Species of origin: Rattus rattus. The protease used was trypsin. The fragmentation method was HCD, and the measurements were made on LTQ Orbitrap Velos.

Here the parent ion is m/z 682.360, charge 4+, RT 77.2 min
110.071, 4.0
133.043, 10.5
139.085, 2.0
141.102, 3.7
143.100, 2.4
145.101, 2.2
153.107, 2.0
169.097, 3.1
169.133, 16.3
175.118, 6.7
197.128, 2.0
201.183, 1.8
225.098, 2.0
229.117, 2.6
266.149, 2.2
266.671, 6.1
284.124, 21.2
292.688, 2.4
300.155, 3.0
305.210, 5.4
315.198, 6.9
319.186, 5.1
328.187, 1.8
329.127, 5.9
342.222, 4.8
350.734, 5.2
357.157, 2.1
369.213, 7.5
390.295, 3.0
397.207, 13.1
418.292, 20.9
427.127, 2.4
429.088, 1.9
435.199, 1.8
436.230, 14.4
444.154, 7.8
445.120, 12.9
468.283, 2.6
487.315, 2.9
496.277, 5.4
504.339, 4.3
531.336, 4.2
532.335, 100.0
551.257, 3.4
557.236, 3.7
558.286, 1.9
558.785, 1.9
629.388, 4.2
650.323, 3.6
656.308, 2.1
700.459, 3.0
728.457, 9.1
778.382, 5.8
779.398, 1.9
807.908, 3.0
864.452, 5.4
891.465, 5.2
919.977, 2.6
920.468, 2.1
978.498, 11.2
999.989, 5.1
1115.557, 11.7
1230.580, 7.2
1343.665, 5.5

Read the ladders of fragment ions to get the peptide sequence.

Precursor m/z 682.360, charge 4+, neutral mass 2725.411 Da.

From the C-terminus, the y series, with water plus one proton (19.018) as its origin:
y1 175.118: +156.100 = R
y3 436.230: +261.112 = tentatively F + N, order unknown
y4 551.257: +115.027 = D
y5 650.323: +99.066 = V
y6 778.382: +128.059 = Q
y7 891.465: +113.083 = L/I
y8 978.498: +87.033 = S
y9 1115.557: +137.059 = H
y10 1230.580: +115.023 = D
y11 1343.665: +113.085 = L/I
Beyond the last y ion, up to the whole peptide (MH+): 1382.75 = a gap, not read here

b ions, from the N-terminus, starting at a proton (1.007):
b1 418.292: +417.285 = L/I with the terminal +304.21
b2 532.335: +114.043 = N
b3 629.388: +97.053 = P
b4 728.457: +99.069 = V

Given the precursor mass, the b ion at 728.457 and the y ion at 1343.665 break bonds that are 655.30 apart: a gap, not read here

So far the sequence reads (itraq8)-LNPV[655.30 Da]LDHSLQVD[261.112 Da]R, with masses in place of the unread parts. Leu and Ile weigh the same, so both are written L.

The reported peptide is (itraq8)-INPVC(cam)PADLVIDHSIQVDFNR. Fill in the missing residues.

C(cam)PADLV accounts for the 655.30 gap (calc. 655.300).
FN accounts for the 261.112 gap (calc. 261.111).
Peptide mass: 2725.416 Da (calculated).

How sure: very strong
Fragment annotation:
175.118  y1
436.230  y3
551.257  y4
650.323  y5
778.382  y6
891.465  y7
978.498  y8
1115.557  y9
558.286  y9^2
1230.580  y10
1343.665  y11
919.977  y16^2
999.989  y17^2
418.292  b1
532.335  b2
629.388  b3
728.457  b4
390.295  a1
504.339  a2
700.459  a4
141.102  int PA-28
169.097  int PA
169.133  int PV-28
197.128  int PV
225.098  int HS
229.117  int DL
284.124  int PAD
300.155  int ADL
328.187  int DLV
329.127  int C(cam)PA
357.157  int PVC(cam)
397.207  int PADL
444.154  int C(cam)PAD
496.277  int PADLV
110.071  immonium H
133.043  immonium C(cam)
305.210  tag ion
558.785  y9^2 isotope
779.398  y6 isotope
920.468  y16^2 isotope